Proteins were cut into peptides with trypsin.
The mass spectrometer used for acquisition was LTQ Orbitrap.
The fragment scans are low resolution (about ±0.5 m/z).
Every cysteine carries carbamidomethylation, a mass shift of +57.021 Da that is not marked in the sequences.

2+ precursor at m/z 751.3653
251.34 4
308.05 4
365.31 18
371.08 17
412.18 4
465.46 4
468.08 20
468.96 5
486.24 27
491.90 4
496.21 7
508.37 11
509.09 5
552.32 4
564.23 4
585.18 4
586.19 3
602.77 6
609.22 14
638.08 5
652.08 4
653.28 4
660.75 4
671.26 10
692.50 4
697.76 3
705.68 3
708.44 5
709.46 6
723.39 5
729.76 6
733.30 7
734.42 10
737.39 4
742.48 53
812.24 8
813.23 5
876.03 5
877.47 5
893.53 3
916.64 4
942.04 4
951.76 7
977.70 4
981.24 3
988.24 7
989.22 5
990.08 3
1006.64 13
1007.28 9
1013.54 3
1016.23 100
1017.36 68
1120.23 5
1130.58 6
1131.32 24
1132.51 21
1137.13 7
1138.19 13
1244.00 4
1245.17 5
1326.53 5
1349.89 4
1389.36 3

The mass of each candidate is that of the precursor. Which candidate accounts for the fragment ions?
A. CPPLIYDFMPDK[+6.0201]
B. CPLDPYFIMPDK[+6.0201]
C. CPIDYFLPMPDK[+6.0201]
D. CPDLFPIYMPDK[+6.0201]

B, i.e. CPLDPYFIMPDK[+6.0201]. For the b and y ions, the match counts are 7 for A, 13 for B, 11 for C and 9 for D.

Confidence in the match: 99%
Peaks accounted for: 365.31 (y3) | 371.08 (b3) | 468.08 (b4-18) | 468.96 (b4-18+i) | 486.24 (b4) | 496.21 (y4) | 609.22 (y5) | 671.26 (y11^2) | 742.48 (precursor-18^2) | 988.24 (b8-18) | 989.22 (b8-18+i) | 1006.64 (b8) | 1016.23 (y8) | 1017.36 (y8+i) | 1131.32 (y9) | 1132.51 (y9+i)